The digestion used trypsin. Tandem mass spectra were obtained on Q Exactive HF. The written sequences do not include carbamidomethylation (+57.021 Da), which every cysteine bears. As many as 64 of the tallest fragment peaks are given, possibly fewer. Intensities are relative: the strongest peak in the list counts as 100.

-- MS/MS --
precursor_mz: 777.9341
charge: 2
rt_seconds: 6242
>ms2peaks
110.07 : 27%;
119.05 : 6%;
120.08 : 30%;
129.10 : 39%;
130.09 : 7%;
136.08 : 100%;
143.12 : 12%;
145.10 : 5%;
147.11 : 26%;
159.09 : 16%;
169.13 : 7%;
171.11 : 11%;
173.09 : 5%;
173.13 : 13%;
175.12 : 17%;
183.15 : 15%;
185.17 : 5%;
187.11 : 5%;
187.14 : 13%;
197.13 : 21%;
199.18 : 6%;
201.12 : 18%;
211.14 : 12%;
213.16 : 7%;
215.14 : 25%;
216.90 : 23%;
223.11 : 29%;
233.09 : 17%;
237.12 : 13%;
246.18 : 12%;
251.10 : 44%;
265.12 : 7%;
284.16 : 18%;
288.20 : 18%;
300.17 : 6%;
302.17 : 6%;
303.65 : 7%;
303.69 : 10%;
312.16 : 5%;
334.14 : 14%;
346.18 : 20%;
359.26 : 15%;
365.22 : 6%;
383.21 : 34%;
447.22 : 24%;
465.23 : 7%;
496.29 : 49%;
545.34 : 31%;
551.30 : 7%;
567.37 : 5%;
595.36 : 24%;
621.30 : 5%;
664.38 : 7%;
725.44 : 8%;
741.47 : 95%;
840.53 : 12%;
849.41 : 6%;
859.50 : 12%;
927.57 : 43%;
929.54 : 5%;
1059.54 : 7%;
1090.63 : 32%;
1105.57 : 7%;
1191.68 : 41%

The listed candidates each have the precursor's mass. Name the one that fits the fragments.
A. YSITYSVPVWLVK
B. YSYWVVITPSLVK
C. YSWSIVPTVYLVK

A, which is YSITYSVPVWLVK.

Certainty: 99%
Peak annotations: 129.10 [y1-H2O], 130.09 [y1-NH3], 136.08 [imm. Y], 147.11 [y1], 159.09 [imm. W], 169.13 [int(VP-CO)], 173.13 [int(SI-CO)], 185.17 [int(LV-CO)], 187.11 [int(SV)], 187.14 [int(IT-CO)], 197.13 [int(VP)], 201.12 [int(SI)], 213.16 [int(LV)], 215.14 [int(IT)], 223.11 [a2], 233.09 [b2-H2O], 237.12 [int(TY-CO)], 246.18 [y2], 251.10 [b2], 265.12 [int(TY)], 284.16 [int(SVP)], 300.17 [int(WL)], 302.17 [int(SIT)], 346.18 [b3-H2O], 359.26 [y3], 383.21 [int(PVW)], 447.22 [b4-H2O], 465.23 [b4], 496.29 [int(PVWL)], 545.34 [y4], 741.47 [y6], 840.53 [y7], 927.57 [y8], 1090.63 [y9], 1191.68 [y10]